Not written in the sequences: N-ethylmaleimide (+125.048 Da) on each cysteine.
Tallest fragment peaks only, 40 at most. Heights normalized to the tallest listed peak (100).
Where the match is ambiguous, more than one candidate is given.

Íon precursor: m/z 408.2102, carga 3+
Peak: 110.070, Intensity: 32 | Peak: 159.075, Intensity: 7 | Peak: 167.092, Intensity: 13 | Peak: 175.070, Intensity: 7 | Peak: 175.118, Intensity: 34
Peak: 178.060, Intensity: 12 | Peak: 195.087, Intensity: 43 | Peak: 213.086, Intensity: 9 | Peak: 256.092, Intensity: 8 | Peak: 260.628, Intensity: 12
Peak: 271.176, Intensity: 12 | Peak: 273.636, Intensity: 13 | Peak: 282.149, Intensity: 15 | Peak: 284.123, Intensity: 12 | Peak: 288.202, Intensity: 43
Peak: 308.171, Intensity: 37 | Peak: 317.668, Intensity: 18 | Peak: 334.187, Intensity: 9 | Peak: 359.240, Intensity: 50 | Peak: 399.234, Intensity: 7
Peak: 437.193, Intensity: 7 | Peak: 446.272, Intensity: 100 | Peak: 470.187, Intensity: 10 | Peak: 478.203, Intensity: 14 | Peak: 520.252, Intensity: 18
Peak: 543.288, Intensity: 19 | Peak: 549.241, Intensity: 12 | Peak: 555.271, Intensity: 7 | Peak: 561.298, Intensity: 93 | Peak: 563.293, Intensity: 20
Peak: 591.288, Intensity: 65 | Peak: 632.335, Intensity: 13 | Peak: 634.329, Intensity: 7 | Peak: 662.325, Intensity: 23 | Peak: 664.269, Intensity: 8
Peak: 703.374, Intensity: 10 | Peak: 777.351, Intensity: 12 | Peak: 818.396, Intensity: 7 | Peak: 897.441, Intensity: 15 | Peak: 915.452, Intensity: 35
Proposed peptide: IGHPDAADSALR (99%)
Chemical formula: C51H83N17O18; Calculated monoisotopic mass: 1221.6102 Da; Backbone bonds with an ion: 10 of 11
Interpreted peaks: imm. H at 110.070, int(SA) at 159.075, int(GH-CO) at 167.092, y1 at 175.118, int(GH) at 195.087, int(PD) at 213.086, b5^2 at 260.628, y2-NH3 at 271.176, int(PDA) at 284.123, y2 at 288.202, b3 at 308.171, y3 at 359.240, y4 at 446.272, int(PDAAD) at 470.187, b5 at 520.252, y5-H2O at 543.288, y11^2 at 555.271, y5 at 561.298, a6 at 563.293, b6 at 591.288, y6 at 632.335, a7 at 634.329, b7 at 662.325, y7 at 703.374, b8 at 777.351, y8 at 818.396, y9-H2O at 897.441, y9 at 915.452

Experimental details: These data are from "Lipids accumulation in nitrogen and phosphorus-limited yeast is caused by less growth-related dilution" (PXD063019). Species in the dataset: Yarrowia lipolytica and Rhodotorula toruloides. Recorded for this sample: strain: IFO0880; material: cells; method: label-free data-dependent acquisition, Orbitrap Fusion Lumos. Proteolysis: trypsin. For these spectra the fragmentation method was HCD.